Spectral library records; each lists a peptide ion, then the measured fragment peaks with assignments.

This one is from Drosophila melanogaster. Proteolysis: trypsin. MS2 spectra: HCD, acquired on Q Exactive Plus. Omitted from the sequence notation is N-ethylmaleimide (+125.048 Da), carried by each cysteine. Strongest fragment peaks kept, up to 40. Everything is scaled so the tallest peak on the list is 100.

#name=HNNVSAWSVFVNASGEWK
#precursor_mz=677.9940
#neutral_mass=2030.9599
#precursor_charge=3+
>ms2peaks
"147.113","16" y1 / "159.092","55" immonium W / "173.129","12" / "175.119","18" / "185.129","15"
"187.087","12" / "187.144","22" / "219.149","27" int(VF-CO) / "247.145","16" int(VF) / "252.109","12" b2
"272.172","25" / "333.192","38" y2 / "352.198","14" / "381.170","24" / "465.221","21" b4
"489.233","29" b9-H2O++ / "519.256","29" y4 / "562.828","34" / "571.832","74" / "583.325","11"
"605.278","15" b6-H2O / "606.289","46" y5 / "623.290","40" b6 / "669.893","15" / "713.848","11" b13++
"749.332","45" / "791.368","100" y7 / "809.363","19" b7 / "878.390","81" b8-H2O / "890.435","65" y8
"896.401","33" b8 / "955.495","12" / "977.457","27" b9-H2O / "995.469","50" b9 / "1005.600","26"
"1037.503","75" y9 / "1136.573","13" y10 / "1142.536","17" b10 / "1142.659","11" / "1223.606","12" y11
Probability: 0.99

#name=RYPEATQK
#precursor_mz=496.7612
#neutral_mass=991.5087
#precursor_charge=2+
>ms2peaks
"70.066","17" immonium P / "72.082","17" / "74.061","8" immonium T / "84.045","9" immonium E-H2O / "84.081","38" immonium K-NH3
"86.097","18" / "97.170","23" / "101.072","24" immonium Q / "110.072","16" / "112.087","17" immonium R-NH3
"129.102","100" y1-H2O / "130.086","24" y1-NH3 / "136.076","15" immonium Y / "147.113","65" y1 / "157.109","8"
"173.129","18" / "175.119","26" / "226.155","9" / "240.134","20" / "246.181","23"
"251.103","10" / "255.146","22" / "258.145","9" y2-NH3 / "272.171","17" / "275.171","10" y2
"332.160","12" / "350.674","10" b6-H2O++ / "402.216","12" / "473.246","10" / "479.243","10"
"480.293","16" / "487.755","40" prec-H2O++ / "546.266","13" b4 / "561.298","8" / "617.305","21" b5
"690.349","9" / "718.351","22" b6 / "803.425","8" / "846.411","25" b7 / "847.398","9"
Probability: 0.98

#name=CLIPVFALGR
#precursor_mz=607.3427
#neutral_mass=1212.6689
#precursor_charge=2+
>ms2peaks
"84.380","2" / "84.383","5" / "86.097","23" immonium L/I / "87.045","2" / "89.060","11"
"97.065","2" / "97.169","3" / "98.097","2" / "102.068","2" / "120.081","2" immonium F
"123.081","2" / "133.086","8" / "155.099","1" / "169.134","13" int(PV-CO) / "175.119","3" y1
"177.112","4" / "197.129","10" int(PV) / "211.180","3" / "226.119","1" / "232.140","3" y2
"269.095","13" / "297.090","7" / "314.153","28" a2 / "342.148","42" b2 / "344.197","2" int(PVF)
"345.224","4" y3 / "380.229","28" y7++ / "382.180","6" / "410.175","2" / "415.234","4" int(PVFA)
"416.261","8" y4 / "427.237","13" a3 / "455.232","8" b3 / "563.330","23" y5 / "662.400","4" y6
"742.429","3" y7-NH3 / "759.451","100" y7 / "872.536","4" y8 / "973.586","2" / "1168.620","8"
Probability: 0.99